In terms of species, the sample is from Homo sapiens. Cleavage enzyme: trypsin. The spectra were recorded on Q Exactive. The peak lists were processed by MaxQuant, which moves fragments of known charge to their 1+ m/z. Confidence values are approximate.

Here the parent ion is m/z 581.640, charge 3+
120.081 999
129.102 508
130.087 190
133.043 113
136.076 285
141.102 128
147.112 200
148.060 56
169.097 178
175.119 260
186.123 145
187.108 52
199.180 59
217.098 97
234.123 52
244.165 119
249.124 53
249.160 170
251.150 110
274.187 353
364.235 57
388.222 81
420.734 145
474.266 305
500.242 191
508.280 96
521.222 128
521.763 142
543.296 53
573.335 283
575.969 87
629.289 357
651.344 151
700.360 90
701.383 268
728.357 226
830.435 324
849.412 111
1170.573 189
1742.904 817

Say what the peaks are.
y1	175.119
y2	274.187
y4	474.266
y5	573.335
y7	830.435
y8(2+)	508.280
y13(3+)	543.296
b4	500.242
b5	629.289
b6	728.357
b8(2+)	521.763
b9	1170.573
a6	700.360
precursor-NH3(3+)	575.969
precursor	1742.904

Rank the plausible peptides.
{"DRLDEVK(+57.02)EQVAEVR": "90%"}